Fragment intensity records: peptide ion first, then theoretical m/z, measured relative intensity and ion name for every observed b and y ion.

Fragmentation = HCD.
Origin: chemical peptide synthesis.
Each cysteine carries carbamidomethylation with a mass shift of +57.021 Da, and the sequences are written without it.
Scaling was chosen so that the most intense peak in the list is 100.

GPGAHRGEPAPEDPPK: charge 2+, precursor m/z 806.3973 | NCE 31
    {147.113, 2} = y1
    {244.166, 15} = y2
    {341.218, 100} = y3
    {456.245, 2} = y4
    {465.731, 1} = b10++
    {576.300, 2} = b6
    {578.778, 2} = b12++
    {636.292, 8} = b13++
    {682.341, 5} = y6
    {684.818, 5} = b14++
    {733.345, 1} = b15++
    {762.364, 7} = b8
    {850.430, 3} = y8
    {930.454, 7} = b10
    {1156.549, 5} = b12
    {1271.576, 73} = b13

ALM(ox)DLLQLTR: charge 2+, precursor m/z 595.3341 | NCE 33
    {175.119, 16} = y1
    {185.128, 30} = b2
    {276.167, 27} = y2
    {332.164, 14} = b3
    {389.251, 31} = y3
    {447.191, 21} = b4
    {503.273, 15} = y8++
    {517.309, 65} = y4
    {559.816, 5} = y9++
    {560.275, 10} = b5
    {630.393, 89} = y5
    {673.359, 4} = b6
    {743.477, 38} = y6
    {801.417, 1} = b7
    {858.504, 100} = y7
    {914.502, 3} = b8
    {1005.540, 46} = y8

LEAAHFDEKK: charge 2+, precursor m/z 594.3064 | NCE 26
    {147.113, 82} = y1
    {243.134, 63} = b2
    {275.208, 17} = y2
    {314.171, 22} = b3
    {404.250, 21} = y3
    {473.243, 100} = y8++
    {521.254, 16} = b9++
    {537.764, 48} = y9++
    {666.346, 50} = y5
    {784.362, 52} = b7
    {803.405, 49} = y6
    {913.405, 67} = b8
    {945.479, 54} = y8

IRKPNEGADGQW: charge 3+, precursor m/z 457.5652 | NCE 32
    {205.097, 85} = y1
    {270.192, 22} = b2
    {369.716, 15} = b6++
    {398.227, 15} = b7++
    {398.287, 17} = b3
    {433.746, 41} = b8++
    {491.259, 100} = b9++
    {519.770, 37} = b10++
    {583.799, 30} = b11++
    {609.383, 17} = b5
    {738.426, 13} = b6
    {795.447, 12} = b7
    {866.484, 18} = b8
    {981.511, 9} = b9
    {1038.533, 21} = b10

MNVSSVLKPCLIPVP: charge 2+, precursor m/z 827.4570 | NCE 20
    {116.071, 11} = y1
    {246.091, 8} = b2
    {312.192, 68} = y3
    {345.159, 8} = b3
    {425.276, 6} = y4
    {615.323, 8} = b11++
    {618.292, 3} = b6
    {671.865, 18} = b12++
    {720.391, 12} = b13++
    {731.376, 13} = b7
    {769.925, 19} = b14++
    {795.443, 7} = y7
    {859.471, 8} = b8
    {923.538, 6} = y8
    {1036.622, 5} = y9
    {1222.723, 3} = y11
    {1229.638, 10} = b11
    {1309.755, 4} = y12
    {1342.722, 100} = b12
    {1538.843, 6} = b14

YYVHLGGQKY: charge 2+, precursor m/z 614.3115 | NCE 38
    {182.081, 35} = y1
    {310.176, 81} = y2
    {327.134, 100} = b2
    {401.714, 19} = y7++
    {426.202, 9} = b3
    {451.248, 9} = y8++
    {495.256, 11} = y4
    {552.278, 65} = y5
    {563.261, 56} = b4
    {665.362, 52} = y6
    {676.345, 34} = b5
    {733.367, 8} = b6
    {790.388, 30} = b7
    {802.421, 85} = y7
    {901.489, 40} = y8
    {918.447, 26} = b8
    {1064.552, 13} = y9

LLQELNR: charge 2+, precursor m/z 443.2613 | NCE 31
    {175.119, 11} = y1
    {227.175, 16} = b2
    {289.162, 10} = y2
    {330.177, 5} = y5++
    {355.234, 3} = b3
    {386.719, 3} = y6++
    {402.246, 14} = y3
    {531.289, 34} = y4
    {659.347, 100} = y5
    {772.431, 22} = y6

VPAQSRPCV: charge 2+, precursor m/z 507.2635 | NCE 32
    {118.086, 1} = y1
    {197.128, 7} = b2
    {268.166, 2} = b3
    {278.117, 1} = y2
    {373.684, 2} = y6++
    {375.170, 7} = y3
    {396.224, 1} = b4
    {409.203, 1} = y7++
    {448.724, 3} = b8++
    {457.729, 100} = y8++
    {531.271, 3} = y4
    {618.303, 23} = y5
    {639.357, 1} = b6
    {746.361, 42} = y6
    {817.398, 67} = y7
    {914.451, 22} = y8

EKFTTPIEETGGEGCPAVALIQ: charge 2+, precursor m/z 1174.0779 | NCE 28
    {147.076, 76} = y1
    {258.145, 6} = b2
    {260.160, 81} = y2
    {373.245, 21} = y3
    {444.282, 37} = y4
    {506.261, 18} = b4
    {607.309, 29} = b5
    {711.440, 30} = y7
    {817.445, 12} = b7
    {818.862, 20} = b15++
    {902.907, 52} = b17++
    {946.488, 8} = b8
    {952.441, 57} = b18++
    {987.959, 100} = b19++
    {1044.501, 34} = b20++
    {1075.531, 21} = b9
    {1101.043, 9} = b21++
    {1176.578, 11} = b10
    {1419.664, 12} = b13
    {1636.716, 59} = b15
    {1804.806, 9} = b17
    {1903.874, 9} = b18

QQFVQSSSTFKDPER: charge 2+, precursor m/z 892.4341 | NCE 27
    {175.119, 9} = y1
    {257.124, 18} = b2
    {401.214, 100} = y3
    {404.193, 13} = b3
    {503.261, 7} = b4
    {516.241, 13} = y4
    {577.278, 1} = y10++
    {631.320, 3} = b5
    {641.307, 3} = y11++
    {644.336, 6} = y5
    {690.841, 5} = y12++
    {718.352, 3} = b6
    {764.376, 12} = y13++
    {791.405, 6} = y6
    {828.405, 5} = y14++
    {979.484, 7} = y8
    {1066.516, 12} = y9
    {1153.548, 24} = y10
    {1268.627, 1} = b11
    {1281.607, 22} = y11
    {1380.675, 9} = y12
    {1383.654, 17} = b12
    {1527.744, 7} = y13

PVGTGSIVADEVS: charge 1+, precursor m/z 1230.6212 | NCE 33
    {197.128, 38} = b2
    {254.150, 39} = b3
    {355.198, 54} = b4
    {412.219, 24} = b5
    {499.251, 100} = b6
    {612.335, 70} = b7
    {711.404, 52} = b8
    {782.441, 20} = b9
    {897.468, 35} = b10
    {1026.510, 21} = b11
    {1125.579, 7} = b12

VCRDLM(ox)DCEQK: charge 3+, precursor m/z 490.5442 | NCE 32
    {147.113, 21} = y1
    {260.106, 4} = b2
    {266.121, 13} = b4++
    {275.171, 17} = y2
    {282.626, 1} = y4++
    {322.663, 5} = b5++
    {340.139, 2} = y5++
    {396.181, 4} = b6++
    {404.214, 5} = y3
    {413.657, 2} = y6++
    {416.207, 3} = b3
    {453.694, 6} = b7++
    {470.199, 1} = y7++
    {531.234, 31} = b4
    {533.709, 2} = b8++
    {564.245, 26} = y4
    {605.763, 20} = y9++
    {644.318, 29} = b5
    {662.260, 6} = b10++
    {679.272, 45} = y5
    {685.779, 100} = y10++
    {791.354, 5} = b6
    {826.307, 8} = y6
    {906.381, 7} = b7
    {939.391, 1} = y7
    {1066.411, 4} = b8
    {1195.454, 2} = b9